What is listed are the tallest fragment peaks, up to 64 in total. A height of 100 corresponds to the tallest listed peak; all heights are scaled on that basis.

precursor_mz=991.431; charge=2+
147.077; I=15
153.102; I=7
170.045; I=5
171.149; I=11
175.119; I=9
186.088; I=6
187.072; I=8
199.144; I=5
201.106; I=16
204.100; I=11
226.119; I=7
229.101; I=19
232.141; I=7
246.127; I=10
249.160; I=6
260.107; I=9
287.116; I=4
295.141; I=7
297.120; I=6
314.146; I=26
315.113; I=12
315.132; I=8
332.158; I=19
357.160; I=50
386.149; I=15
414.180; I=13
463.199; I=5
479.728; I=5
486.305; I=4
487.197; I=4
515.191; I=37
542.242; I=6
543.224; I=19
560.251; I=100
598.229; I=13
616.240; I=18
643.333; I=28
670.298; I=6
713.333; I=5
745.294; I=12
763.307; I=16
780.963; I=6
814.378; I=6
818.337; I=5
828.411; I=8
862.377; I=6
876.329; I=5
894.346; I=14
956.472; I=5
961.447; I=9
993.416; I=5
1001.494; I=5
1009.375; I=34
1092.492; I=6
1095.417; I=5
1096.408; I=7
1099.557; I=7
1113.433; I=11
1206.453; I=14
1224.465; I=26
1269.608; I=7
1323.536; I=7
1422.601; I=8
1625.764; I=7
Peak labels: 147.077 y(1) +Q, 204.100 y(2) +G, 332.158 y(3) +Q, 463.199 y(4) +M, 560.251 y(5) +P, 199.144 b(2) +VV, 713.333 b(7), 814.378 b(8) +T, 961.447 b(9) +F, 1092.492 b(10) +M, 1422.601 b(13) +DSQ, 186.088 y(2)-H2O, 187.072 y(2)-NH3, 314.146 y(3)-H2O, 315.132 y(3)-NH3, 543.224 y(5)-NH3, 171.149 a(2), 315.113 int. PGC[Carbamidomethyl], 357.160 int. QPM, 386.149 int. PGC[Carbamidomethyl]A, 414.180 int. VPGC[Carbamidomethyl], 515.191 int. PGC[Carbamidomethyl]AE, 616.240 int. PGC[Carbamidomethyl]AET
Best hit: VVPGC[Carbamidomethyl]AETFMDSQPMQGQ (prob. 99%)
Chemical formula: C82H128N22O29S3 | Theoretical neutral mass: 1980.8380 Da | Share of listed intensity explained: 51% | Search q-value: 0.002 | Neutral mass: 1980.847 Da | Specificity: one end was not made by the enzyme | Residues the ladder does not order: P3-E7, D11-Q13

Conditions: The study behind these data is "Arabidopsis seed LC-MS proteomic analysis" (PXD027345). Source organism: Arabidopsis thaliana. The sample: strain: Columbia-0; material: germinating seeds; genotype: wild type; extract: total protein, chloroform/methanol precipitation, tryptic digest. Proteolytic enzyme: trypsin. Acquisition details: instrument Q Exactive HF, fragmentation HCD.